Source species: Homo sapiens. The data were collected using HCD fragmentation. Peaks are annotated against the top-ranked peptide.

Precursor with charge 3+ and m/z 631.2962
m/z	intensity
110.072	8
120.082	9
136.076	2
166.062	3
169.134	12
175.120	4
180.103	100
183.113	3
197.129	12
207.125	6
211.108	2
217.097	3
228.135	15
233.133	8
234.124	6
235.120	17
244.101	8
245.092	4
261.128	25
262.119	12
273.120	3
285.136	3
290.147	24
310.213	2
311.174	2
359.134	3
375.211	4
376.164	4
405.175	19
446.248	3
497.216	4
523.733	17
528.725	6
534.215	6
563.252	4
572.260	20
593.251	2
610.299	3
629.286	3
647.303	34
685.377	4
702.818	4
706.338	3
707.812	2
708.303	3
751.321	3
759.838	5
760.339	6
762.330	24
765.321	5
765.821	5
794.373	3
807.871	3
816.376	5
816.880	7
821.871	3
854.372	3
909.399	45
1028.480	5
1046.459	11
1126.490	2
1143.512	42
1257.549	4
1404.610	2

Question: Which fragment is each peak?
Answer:
ion	m/z
immonium H	110.072
immonium F	120.082
b2-CH4SO	197.129
internal PH-CO	207.125
internal IN	228.135
a2	233.133
internal NF-CO	234.124
internal PH	235.120
b2	261.128
internal NF	262.119
y2-NH3	273.120
internal HF	285.136
y2	290.147
b3-CH4SO	310.213
internal NFN	376.164
y3	405.175
internal PHFD	497.216
y8^2	523.733
y4	534.215
y9-H2O^2	563.252
y9^2	572.260
internal PHFDL	610.299
y10^2	629.286
y5	647.303
y11^2	702.818
y12-NH3^2	751.321
y12^2	759.838
y12^2 13C	760.339
y6	762.330
y13-NH3^2	807.871
y13^2	816.376
y13^2 13C	816.880
y7	909.399
y8	1046.459
y9-NH3	1126.490
y9	1143.512
y10	1257.549

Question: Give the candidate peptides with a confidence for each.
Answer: IM[Oxidation]INFNPHFDLEDRD
Chance of being right: 0.99

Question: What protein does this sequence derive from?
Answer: Neuropilin-1 (NRP1, O14786), residues 67 to 81.

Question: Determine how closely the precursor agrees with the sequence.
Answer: +5.1 ppm, based on a calculated m/z of 631.2930.

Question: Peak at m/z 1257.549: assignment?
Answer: mz=1257.549; ion=y10; description=the last 10 residues (NPHFDLEDRD), charge 1+

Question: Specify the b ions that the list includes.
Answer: b2.